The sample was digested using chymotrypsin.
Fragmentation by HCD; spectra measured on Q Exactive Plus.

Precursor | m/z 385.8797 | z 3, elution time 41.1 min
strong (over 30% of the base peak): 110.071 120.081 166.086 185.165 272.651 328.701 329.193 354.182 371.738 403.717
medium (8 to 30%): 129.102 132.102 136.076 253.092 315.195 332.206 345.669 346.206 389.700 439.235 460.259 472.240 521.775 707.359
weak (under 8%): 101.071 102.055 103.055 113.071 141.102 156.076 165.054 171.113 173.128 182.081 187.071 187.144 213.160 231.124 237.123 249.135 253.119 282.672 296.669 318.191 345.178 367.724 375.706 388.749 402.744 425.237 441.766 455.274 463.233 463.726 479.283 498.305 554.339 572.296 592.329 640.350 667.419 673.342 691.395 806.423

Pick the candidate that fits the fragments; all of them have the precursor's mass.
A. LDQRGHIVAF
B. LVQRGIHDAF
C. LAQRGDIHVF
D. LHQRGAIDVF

B, peptide LVQRGIHDAF. Matching b and y ions: 6 for A, 9 for B, 2 for C and 4 for D.

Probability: 0.99
Ions assigned: y1 = 166.086; y2 = 237.123; y8^2+ = 472.240; y9^2+ = 521.775; b2 = 213.160; b5 = 554.339; b6 = 667.419; b7^2+ = 402.744; b8^2+ = 460.259; y8-H2O^2+ = 463.233; y8-NH3^2+ = 463.726; a2 = 185.165; internal QRGI = 455.274; Imm-Q = 101.071; Imm-H = 110.071; Imm-F = 120.081